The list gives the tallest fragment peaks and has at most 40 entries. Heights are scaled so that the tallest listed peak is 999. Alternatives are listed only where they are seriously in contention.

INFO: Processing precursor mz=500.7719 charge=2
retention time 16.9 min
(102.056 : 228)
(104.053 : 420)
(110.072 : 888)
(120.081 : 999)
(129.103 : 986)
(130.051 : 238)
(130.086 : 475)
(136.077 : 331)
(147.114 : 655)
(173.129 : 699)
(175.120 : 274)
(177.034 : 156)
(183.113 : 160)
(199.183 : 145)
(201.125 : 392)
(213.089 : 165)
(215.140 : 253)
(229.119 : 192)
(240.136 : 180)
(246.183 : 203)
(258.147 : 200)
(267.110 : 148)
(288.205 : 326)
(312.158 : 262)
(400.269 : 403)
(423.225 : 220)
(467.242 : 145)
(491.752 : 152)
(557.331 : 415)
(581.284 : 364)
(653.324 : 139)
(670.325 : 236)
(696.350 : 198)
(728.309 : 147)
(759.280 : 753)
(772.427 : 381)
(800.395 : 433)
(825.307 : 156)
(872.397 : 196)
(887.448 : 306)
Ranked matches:
1) LDNTPDVVK | very high
PTMs: none; Molecular formula: C43H73N11O16; Theoretical neutral mass: 999.5237 Da; Precursor error: +5.6 ppm; Matched intensity: 31%; Precursor neutral mass: 999.529 Da; Residues the ladder does not order: N3-T4, P5-V7
Peaks accounted for: 147.114 is y1, 246.183 is y2, 557.331 is y5, 772.427 is y7, 887.448 is y8, 229.119 is b2, 129.103 is y1-H2O, 130.086 is y1-NH3, 201.125 is a2, 312.158 is internal PDV

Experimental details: The origin of the sample is Saccharomyces cerevisiae. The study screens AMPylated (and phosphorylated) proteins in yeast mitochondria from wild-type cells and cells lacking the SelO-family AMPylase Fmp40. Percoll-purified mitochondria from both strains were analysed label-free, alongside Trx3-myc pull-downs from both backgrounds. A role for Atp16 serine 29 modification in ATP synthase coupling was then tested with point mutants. Sample details: material: mitochondria; genotype: fmp40 deletion; method: Orbitrap Exploris 480, DDA positive mode. The sample was digested using trypsin. Fragmentation by HCD.